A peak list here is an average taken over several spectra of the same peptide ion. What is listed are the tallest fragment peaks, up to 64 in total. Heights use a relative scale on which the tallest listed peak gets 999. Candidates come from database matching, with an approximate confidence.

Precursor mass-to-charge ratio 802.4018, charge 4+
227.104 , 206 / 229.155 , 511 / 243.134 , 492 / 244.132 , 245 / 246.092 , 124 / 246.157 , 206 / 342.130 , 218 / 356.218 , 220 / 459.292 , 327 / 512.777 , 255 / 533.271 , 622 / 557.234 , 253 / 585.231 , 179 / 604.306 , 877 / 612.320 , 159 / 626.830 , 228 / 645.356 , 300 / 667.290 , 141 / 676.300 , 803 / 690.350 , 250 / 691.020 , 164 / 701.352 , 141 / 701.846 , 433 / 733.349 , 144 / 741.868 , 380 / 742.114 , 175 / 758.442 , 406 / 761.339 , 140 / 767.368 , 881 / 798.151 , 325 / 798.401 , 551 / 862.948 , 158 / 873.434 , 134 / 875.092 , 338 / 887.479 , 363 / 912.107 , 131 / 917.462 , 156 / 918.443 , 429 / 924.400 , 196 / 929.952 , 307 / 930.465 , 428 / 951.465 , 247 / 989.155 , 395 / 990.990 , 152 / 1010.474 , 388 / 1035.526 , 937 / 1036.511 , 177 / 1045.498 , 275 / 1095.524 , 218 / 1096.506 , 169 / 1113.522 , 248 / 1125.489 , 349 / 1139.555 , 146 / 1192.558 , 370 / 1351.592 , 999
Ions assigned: 243.134 [b2], 356.218 [b3], 459.292 [y4], 512.777 [y9^2], 626.830 [y11^2], 645.356 [y6], 733.349 [b12-H2O^2], 741.868 [y25^4], 742.114 [y25^4+i], 758.442 [y7], 798.151 [parent-NH3^4], 798.401 [y14^2], 862.948 [b14^2], 875.092 [y22^3], 887.479 [y8], 990.990 [y17^2], 1113.522 [b9]
Plausible peptides:
- EILVEHYDNIEQKIDDIDHEIADLQAK (75%)
- EILVEHYDNIEQKIDN(deam)IDHEIADLQAK (10%)

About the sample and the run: The sample derives from Escherichia coli. The experiment used HCD for fragmentation.